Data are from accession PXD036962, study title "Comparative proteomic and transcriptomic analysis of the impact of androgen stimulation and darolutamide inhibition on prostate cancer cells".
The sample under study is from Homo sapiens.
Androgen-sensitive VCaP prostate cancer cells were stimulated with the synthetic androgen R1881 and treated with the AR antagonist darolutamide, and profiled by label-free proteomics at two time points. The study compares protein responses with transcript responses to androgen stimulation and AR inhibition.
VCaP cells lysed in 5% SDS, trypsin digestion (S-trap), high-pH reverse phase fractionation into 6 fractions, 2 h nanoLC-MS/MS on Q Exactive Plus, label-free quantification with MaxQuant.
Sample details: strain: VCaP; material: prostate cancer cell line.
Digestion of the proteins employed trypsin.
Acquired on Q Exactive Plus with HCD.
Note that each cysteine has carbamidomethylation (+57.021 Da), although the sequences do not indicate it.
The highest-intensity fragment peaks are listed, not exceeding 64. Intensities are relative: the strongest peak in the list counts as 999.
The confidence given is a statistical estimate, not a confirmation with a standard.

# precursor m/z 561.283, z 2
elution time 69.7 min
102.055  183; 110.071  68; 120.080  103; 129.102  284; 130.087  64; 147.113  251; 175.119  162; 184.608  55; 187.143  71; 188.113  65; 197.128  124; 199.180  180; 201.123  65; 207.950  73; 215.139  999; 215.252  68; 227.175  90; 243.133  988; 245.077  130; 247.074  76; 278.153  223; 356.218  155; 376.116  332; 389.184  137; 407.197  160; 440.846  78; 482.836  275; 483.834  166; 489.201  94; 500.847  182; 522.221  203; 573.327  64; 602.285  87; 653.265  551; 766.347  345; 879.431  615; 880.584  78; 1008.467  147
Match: LELIMDEMK
Est. probability: 99%
Molecular formula: C48H84N10O16S2; Matched intensity: 78%; Bond coverage: 8 of 8; Protein: Pumilio homolog 3 (PUM3, Q15397)
Labelled peaks:
| m/z | ion |
|---|---|
| 102.055 | Imm-E |
| 129.102 | y1-H2O |
| 130.087 | y1-NH3 |
| 147.113 | y1 |
| 199.180 | int(LI-CO) |
| 215.139 | a2 |
| 227.175 | int(LI) |
| 243.133 | b2 |
| 245.077 | int(DE) |
| 247.074 | int(MD) |
| 278.153 | y2 |
| 356.218 | b3 |
| 376.116 | int(MDE) |
| 389.184 | y3-H2O |
| 407.197 | y3 |
| 489.201 | int(IMDE) |
| 522.221 | y4 |
| 653.265 | y5 |
| 766.347 | y6 |
| 879.431 | y7 |
| 1008.467 | y8 |